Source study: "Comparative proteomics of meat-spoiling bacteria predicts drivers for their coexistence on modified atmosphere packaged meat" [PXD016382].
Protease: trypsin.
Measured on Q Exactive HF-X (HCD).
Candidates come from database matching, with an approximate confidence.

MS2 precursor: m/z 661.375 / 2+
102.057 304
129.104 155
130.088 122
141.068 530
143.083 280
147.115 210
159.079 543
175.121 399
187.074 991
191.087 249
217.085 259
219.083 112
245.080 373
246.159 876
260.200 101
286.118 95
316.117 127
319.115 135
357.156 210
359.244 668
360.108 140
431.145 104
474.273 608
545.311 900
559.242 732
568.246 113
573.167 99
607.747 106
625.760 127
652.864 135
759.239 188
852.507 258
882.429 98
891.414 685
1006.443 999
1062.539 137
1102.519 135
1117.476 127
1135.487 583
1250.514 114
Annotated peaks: 102.057 [immonium E]; 852.507 [y7]; 357.156 [b4]; 147.115 [y1]; 129.104 [y1-H2O]; 1062.539 [b10]; 652.864 [precursor-NH3 2+]; 130.088 [y1-NH3]; 260.200 [y2]; 286.118 [b3]
Top hit: NGNAIHIENVIK
Estimated probability: 90%
Elemental formula: C57H96N18O18; Calculated monoisotopic mass: 1320.7150 Da; Protein: Glycine--tRNA ligase beta subunit (glyS, A0AAW9K0B3); Measured neutral mass: 1320.735 Da